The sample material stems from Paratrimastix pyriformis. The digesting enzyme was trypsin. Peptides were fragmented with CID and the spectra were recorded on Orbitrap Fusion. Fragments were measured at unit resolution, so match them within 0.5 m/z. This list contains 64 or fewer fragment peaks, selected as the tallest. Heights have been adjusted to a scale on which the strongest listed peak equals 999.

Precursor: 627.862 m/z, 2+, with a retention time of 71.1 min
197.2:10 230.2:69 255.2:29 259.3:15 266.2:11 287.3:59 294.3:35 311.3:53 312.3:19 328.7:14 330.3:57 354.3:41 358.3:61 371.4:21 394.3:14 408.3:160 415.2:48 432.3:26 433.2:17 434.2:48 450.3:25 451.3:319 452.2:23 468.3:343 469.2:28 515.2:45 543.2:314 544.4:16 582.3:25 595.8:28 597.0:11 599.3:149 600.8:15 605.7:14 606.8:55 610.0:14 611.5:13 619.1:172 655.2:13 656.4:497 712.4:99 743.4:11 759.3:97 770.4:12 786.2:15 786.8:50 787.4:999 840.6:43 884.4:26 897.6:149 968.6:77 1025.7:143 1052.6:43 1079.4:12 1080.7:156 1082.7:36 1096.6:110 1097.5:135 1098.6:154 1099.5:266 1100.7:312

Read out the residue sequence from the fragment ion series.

Precursor neutral mass is 1253.709 Da (m/z 627.862, charge state 2+).

Stepping through the y ions from the C-terminus, beginning from water plus a proton (19.018):
y 371.4: +352.4 = an unassigned stretch
y 468.3: +96.9 = P
y 599.3: +131.0 = M
y 712.4: +113.1 = L/I
y 840.6: +128.2 = Q
y 897.6: +57.0 = G
y 968.6: +71.0 = A
Spacing between the final y ion and MH+: 286.1 = G with the terminal +229.16

We read the b series from the N-terminus, starting from a proton (1.007):
b1 287.3: +286.3 = G with the terminal +229.16
b2 358.3: +71.0 = A
b3 415.2: +56.9 = G
b4 543.2: +128.0 = Q
b5 656.4: +113.2 = L/I
b6 787.4: +131.0 = M
b7 884.4: +97.0 = P
b9 1080.7: +196.3 = a gap consistent with P + V
What remains between the final b ion and the whole peptide (MH+, less water)? 156.0 = R

Together the steps give [TMT6plex]-GAGQLMP<gap 196.3>R, with each open stretch written as its mass. I and L are not distinguished.

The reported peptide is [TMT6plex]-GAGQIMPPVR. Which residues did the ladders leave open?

PV accounts for the 196.3 gap (calc. 196.121).
Peptide mass: 1253.712 Da (calculated).

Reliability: 0.99
Labelled peaks:
287.3	b1
330.3	a2
354.3	y3-NH3
358.3	b2
371.4	y3
415.2	b3
450.3	y4-H2O
451.3	y4-NH3
452.2	y4-NH3+i
468.3	y4
469.2	y4+i
515.2	a4
543.2	b4
544.4	b4+i
582.3	y5-NH3
599.3	y5
619.1	p-H2O^2
656.4	b5
712.4	y6
787.4	b6
840.6	y7
884.4	b7
897.6	y8
968.6	y9
1052.6	a9
1080.7	b9